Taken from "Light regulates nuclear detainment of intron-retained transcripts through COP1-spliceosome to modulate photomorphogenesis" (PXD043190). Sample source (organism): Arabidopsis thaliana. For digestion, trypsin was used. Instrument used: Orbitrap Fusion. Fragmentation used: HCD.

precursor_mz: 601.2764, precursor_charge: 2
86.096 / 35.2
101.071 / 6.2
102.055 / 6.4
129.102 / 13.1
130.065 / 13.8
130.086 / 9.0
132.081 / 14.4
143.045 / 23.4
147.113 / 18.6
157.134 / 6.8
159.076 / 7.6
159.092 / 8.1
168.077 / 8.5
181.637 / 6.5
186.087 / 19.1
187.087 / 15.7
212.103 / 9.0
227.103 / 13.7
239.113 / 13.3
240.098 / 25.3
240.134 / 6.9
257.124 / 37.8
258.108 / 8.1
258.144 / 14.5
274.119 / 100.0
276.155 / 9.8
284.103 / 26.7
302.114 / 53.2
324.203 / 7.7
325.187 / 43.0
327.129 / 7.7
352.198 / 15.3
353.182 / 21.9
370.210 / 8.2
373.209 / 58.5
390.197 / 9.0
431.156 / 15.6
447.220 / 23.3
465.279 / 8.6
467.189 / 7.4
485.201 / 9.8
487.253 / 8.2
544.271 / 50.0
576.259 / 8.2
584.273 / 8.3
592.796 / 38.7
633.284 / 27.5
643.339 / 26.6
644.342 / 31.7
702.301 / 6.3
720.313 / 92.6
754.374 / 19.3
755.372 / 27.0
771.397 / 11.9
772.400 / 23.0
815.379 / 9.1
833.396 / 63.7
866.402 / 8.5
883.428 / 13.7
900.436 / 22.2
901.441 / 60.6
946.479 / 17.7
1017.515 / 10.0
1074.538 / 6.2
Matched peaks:
101.071	immonium Q
102.055	immonium E
129.102	y1-H2O
130.086	y1-NH3
147.113	y1
159.092	immonium W
258.144	y2-H2O
274.119	a2
276.155	y2
284.103	b2-H2O
302.114	b2
373.209	y3
431.156	b3
487.253	y4
544.271	y5
643.339	y6
754.374	y7-NH3
771.397	y7
900.436	y8
Assignment: DWEQVGNPEK [high, 99%]
Modified residues: none
Precursor mass error: -2.4 ppm
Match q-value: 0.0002
Peptide ends: one end was not made by the enzyme
Order taken from the database: D1-W2